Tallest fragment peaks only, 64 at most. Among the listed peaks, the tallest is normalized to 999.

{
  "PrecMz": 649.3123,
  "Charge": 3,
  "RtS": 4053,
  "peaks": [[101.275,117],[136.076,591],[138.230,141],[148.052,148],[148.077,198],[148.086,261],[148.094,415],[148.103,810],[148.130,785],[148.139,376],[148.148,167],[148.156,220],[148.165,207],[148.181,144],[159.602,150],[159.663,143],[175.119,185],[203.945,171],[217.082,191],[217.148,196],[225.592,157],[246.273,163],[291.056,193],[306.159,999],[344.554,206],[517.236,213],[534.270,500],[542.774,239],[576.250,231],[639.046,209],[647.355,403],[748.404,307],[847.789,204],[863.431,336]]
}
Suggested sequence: QYLEEVGYTDTILDMR
How sure: probable
Mods: none; Calculated mass: 1944.9139 Da; Intensity explained: 33%; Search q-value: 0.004; From protein: Striatin-4 (STRN4, Q9NRL3); Protein positions: 180-195; Species: Homo sapiens; Neutral mass: 1944.915 Da; Order not fixed by the main ion series: Q1-T9, L13-D14
Peaks accounted for:
175.119: y1
306.159: y2
534.270: y4
647.355: y5
748.404: y6
863.431: y7
136.076: immonium Y

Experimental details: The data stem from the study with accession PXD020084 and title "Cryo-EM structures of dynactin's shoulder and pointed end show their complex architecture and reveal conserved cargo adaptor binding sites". Sampled organism(s): Homo sapiens. Sample details: run type: fraction series; material: purified dynactin complex from brain; treatment: BS3 crosslinking; dose: 1.5 mM BS3; time: 2 hours crosslinking at 4 °C; extract: strong cation exchange crosslink enrichment; fraction: SCX fractions 24-27. Protein cleavage by trypsin. What were the spectra measured on? Orbitrap Fusion Lumos.